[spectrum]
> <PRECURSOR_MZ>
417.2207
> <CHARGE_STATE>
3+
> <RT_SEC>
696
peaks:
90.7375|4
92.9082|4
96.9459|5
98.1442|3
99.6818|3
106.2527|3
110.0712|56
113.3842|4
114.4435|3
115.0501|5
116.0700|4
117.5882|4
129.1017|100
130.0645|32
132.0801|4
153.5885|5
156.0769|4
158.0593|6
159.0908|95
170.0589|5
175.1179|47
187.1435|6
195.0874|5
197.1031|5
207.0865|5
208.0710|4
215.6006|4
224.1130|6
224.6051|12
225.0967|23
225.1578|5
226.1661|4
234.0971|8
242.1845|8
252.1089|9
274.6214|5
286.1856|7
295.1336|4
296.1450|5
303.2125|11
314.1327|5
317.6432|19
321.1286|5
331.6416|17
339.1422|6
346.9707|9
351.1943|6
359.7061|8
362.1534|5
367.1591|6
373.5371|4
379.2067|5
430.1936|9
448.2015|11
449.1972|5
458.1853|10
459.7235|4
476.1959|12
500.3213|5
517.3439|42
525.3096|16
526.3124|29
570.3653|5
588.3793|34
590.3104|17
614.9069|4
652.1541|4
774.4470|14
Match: GGHSHWATIKR, secure
Modifications: none | Molecular formula: C55H84N20O14 | Theoretical neutral mass: 1248.6476 Da | Intensity explained: 55% | Bond coverage: 8 of 10 | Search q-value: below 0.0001 | Species: Nitrospira moscoviensis | Neutral mass: 1248.640 Da
Fragment annotation:
110.0712 → immonium H
115.0501 → b2
159.0908 → immonium W
175.1179 → y1
195.0874 → int GH
197.1031 → int HS-CO
207.0865 → int HS-H2O
224.1130 → a3
225.0967 → int HS
234.0971 → b3-H2O
242.1845 → int IK
252.1089 → b3
286.1856 → y2-NH3
303.2125 → y2
321.1286 → b4-H2O
331.6416 → b6++
339.1422 → b4
362.1534 → int HSH
367.1591 → b7++
379.2067 → y9+++
448.2015 → a5
458.1853 → b5-H2O
476.1959 → b5
500.3213 → y4-NH3
517.3439 → y4
570.3653 → y5-H2O
588.3793 → y5
774.4470 → y6

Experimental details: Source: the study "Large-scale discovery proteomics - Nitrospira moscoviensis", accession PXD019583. The origin of the sample is Nitrospira moscoviensis. Experimental condition: run type: fraction series; strain: M-1; genome: NZ_CP011801.1; material: cells; medium: NOB mineral salts medium with nitrite; setting: membrane bioreactor, steady state; extract: soluble protein fraction, high pH reversed-phase fractionated; fraction: high pH fraction 6. The protein sample was treated with trypsin for digestion. Run on Q Exactive.